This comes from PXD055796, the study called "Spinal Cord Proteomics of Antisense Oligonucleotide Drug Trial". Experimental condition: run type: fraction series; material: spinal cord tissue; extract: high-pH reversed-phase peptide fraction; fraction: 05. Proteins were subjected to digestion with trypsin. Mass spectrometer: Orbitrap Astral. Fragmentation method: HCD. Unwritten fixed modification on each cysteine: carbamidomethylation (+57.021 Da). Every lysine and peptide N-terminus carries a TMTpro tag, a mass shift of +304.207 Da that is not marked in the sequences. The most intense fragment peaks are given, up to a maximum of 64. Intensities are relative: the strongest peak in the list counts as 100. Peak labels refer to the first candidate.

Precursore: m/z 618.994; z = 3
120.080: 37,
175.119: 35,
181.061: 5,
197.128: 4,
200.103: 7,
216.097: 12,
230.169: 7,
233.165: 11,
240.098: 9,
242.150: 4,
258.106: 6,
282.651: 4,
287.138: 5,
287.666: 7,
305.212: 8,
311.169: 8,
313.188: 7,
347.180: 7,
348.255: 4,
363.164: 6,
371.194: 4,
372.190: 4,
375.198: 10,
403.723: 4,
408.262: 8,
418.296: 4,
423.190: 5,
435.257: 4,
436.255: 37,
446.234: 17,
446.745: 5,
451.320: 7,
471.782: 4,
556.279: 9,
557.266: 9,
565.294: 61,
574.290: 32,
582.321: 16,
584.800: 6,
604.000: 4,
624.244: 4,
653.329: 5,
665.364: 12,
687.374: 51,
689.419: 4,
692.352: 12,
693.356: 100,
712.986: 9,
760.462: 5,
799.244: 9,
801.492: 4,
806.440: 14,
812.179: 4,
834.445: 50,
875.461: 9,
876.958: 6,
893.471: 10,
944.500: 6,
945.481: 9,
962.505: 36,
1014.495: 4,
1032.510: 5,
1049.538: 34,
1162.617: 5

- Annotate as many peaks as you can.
  175.119 -> y(1); 375.198 -> y(3); 446.234 -> y(4); 574.290 -> y(5); 687.374 -> y(6); 834.445 -> y(7); 962.505 -> y(8); 1049.538 -> y(9); 1162.617 -> y(10); 436.255 -> b(1); 565.294 -> b(2); 693.356 -> b(3); 806.440 -> b(4); 893.471 -> b(5); 287.138 -> y(2)-NH3; 556.279 -> y(5)-H2O; 557.266 -> y(5)-NH3; 944.500 -> y(8)-H2O; 945.481 -> y(8)-NH3; 1032.510 -> y(9)-NH3; 875.461 -> b(5)-H2O; 408.262 -> a(1); 665.364 -> a(3); 200.103 -> internal QA; 216.097 -> internal SQ; 240.098 -> internal EQ-H2O; 242.150 -> internal QI; 258.106 -> internal EQ; 313.188 -> internal LQA; 363.164 -> internal SQF; 371.194 -> internal EQI; 120.080 -> F immonium; 305.212 -> cleaved tag

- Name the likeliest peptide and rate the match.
  MEQISQFLQAAER, confident

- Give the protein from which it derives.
  Transgelin-2 (TAGLN2, P37802), residues 90 to 102.

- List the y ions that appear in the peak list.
  y1, y3, y4, y5, y6, y7, y8, y9 and y10.

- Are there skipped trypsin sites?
  None.

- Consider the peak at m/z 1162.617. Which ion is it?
  That's y(10) at m/z 1162.617, in other words the last 10 residues (ISQFLQAAER), charge 1+.